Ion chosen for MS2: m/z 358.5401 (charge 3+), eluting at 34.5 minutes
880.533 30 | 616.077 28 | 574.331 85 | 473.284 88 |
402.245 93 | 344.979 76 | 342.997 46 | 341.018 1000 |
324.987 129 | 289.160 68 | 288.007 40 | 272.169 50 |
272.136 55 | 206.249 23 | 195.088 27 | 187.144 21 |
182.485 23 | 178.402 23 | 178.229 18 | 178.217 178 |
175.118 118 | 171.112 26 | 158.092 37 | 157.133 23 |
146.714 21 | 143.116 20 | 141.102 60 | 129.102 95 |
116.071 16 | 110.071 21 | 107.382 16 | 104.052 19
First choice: LGSK[+114.0429]TALNR (confidence 0.99)
Modifications: a diglycine remnant of ubiquitin on K4; Chemical formula: C44H80N16O15; Monoisotopic mass: 1072.5989 Da; Mass error: -0.4 ppm; Share of listed intensity explained: 23%; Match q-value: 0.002
Peaks accounted for:
y(1) 175.118
y(3) 402.245
y(4) 473.284
y(5) 574.331
y(2) 289.160
y(2)-NH3 272.136
y(1)-NH3 158.092
b(2) 171.112
a(2) 143.116

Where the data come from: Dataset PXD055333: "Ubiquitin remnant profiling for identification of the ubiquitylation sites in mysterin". Species of origin: Homo sapiens. The protease here was trypsin. Acquisition details: instrument Orbitrap Fusion Lumos, fragmentation HCD.